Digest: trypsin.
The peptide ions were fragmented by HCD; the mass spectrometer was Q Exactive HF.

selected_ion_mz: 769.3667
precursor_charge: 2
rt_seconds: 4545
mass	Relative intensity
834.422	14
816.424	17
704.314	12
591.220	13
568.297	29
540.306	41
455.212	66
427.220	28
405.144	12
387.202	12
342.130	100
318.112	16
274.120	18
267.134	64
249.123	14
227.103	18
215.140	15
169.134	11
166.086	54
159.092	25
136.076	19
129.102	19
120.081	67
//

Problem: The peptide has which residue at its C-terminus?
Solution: Phenylalanine, F.

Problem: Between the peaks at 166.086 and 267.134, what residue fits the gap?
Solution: The residue mass of threonine (T) is 101.048, which matches the gap of 101.048.

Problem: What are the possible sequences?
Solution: MGESWIPEDLLTF
Posterior probability: 99%

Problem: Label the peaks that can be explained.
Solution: 120.081 is imm F, 159.092 is imm W, 166.086 is y1, 215.140 is LT internal, 227.103 is PE internal, 249.123 is y2-18, 267.134 is y2, 274.120 is SW internal, 318.112 is b3, 342.130 is PED internal, 387.202 is SWI internal, 405.144 is b4, 455.212 is IPED internal, 568.297 is PEDLL internal, 591.220 is b5, 704.314 is b6, 834.422 is y7